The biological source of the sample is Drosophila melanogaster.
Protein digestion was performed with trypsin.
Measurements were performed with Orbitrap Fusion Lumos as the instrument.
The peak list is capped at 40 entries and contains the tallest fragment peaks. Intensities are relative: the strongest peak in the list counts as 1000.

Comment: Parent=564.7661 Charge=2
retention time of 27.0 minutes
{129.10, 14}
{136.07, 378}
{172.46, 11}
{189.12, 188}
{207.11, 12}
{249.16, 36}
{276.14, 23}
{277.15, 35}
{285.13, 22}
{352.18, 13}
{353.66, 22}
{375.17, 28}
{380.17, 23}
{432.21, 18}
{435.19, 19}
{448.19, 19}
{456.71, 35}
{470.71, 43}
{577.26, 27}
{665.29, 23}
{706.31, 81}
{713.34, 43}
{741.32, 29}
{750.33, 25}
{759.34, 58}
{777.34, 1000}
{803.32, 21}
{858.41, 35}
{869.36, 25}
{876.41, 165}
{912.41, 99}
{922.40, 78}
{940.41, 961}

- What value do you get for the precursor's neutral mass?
  It comes to 1127.518 Da, via (m/z − 1.00728) × 2.

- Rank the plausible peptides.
  M[Oxidation]KETAEAYLG [very high, 99%]

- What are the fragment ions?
  189.12 = y2 +LG; 352.18 = y3 +Y; 276.14 = b2 +M[Oxidation]K; 577.26 = b5 +ETA; 706.31 = b6 +E; 353.66 = b6^2+; 777.34 = b7 +A; 940.41 = b8 +Y; 470.71 = b8^2+; 759.34 = b7-H2O; 380.17 = b7-H2O^2+; 876.41 = b8-CH4SO; 922.40 = b8-H2O; 912.41 = a8; 249.16 = internal YL-CO; 277.15 = internal YL; 435.19 = internal AEAY; 136.07 = Imm-Y